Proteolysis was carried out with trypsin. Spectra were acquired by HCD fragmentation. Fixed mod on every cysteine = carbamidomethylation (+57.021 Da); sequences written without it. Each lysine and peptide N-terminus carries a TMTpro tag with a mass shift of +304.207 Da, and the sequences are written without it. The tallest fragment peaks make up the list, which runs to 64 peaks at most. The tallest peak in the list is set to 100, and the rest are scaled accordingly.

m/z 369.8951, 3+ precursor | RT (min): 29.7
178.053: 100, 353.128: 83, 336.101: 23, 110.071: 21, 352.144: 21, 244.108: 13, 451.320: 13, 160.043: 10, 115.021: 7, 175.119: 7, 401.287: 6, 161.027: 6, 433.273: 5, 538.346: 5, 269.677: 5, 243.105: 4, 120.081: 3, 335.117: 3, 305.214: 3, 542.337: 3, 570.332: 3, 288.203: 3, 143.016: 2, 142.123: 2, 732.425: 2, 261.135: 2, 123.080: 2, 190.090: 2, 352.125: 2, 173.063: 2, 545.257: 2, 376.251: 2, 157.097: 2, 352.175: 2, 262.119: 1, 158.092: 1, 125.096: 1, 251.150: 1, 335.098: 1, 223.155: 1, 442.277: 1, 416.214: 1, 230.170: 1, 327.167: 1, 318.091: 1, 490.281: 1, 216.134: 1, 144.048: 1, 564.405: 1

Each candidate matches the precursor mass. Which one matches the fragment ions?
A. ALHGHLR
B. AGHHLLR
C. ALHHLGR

Select B (AGHHLLR). Counting the matched b and y ions gives 4 for A, 9 for B and 3 for C.

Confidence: firm, 99%
Peak annotations: 175.119 is y1+; 288.203 is y2+; 401.287 is y3+; 538.346 is y4+; 269.677 is y4++; 732.425 is y6+; 376.251 is b1+; 433.273 is b2+; 570.332 is b3+; 158.092 is y1-NH3+; 542.337 is a3+; 110.071 is imm H; 305.214 is intact tag